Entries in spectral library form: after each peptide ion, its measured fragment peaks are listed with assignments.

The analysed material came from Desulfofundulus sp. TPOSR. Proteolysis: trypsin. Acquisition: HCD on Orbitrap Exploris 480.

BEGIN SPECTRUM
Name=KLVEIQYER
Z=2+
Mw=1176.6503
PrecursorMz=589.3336
      m/z rel. int. annotation
=============================
   101.11         2        a1
   104.05         2
   111.94         4
   112.05         2
   129.10        31
   143.12        92
   170.09        12
   171.11        38
   175.12        13        y1
   183.15         2
   197.17         4
   214.12         6
   214.19         2        a2
   218.10        15
   224.18         2    b2-H2O
   225.16         2    b2-NH3
   229.07         3
   240.13         2
   242.11         2
   242.19         3        b2
   246.09         9
   261.09         2
   271.18         2
   285.16        31
   288.20         4
   323.25         2    b3-H2O
   340.20         4
   341.08         2
   341.26         2        b3
   358.11         2
   375.14         7
   375.24        12
   416.20         2
   447.21         3
   452.20         2
   467.23         2        y3
   486.26         2
   487.20         4
   504.28        20
   509.22         2
   545.25         2
   558.76         3
   580.34         2 prec-H2O²⁺
   580.83         6 prec-NH3²⁺
   581.32         3
   595.29         5        y4
   615.31         5
   633.32        53
   708.37        10        y5
   726.35         2
   744.36        12
   762.37        81
   762.55         2
   837.41        19        y6
   893.41        51
   903.39        10
   936.48        39        y7
   972.41         2
   989.44         3
   990.42        25
  1007.45       100
  1018.42         5
  1049.57        21        y8
  1117.49         7
END SPECTRUM
Confidence: 99%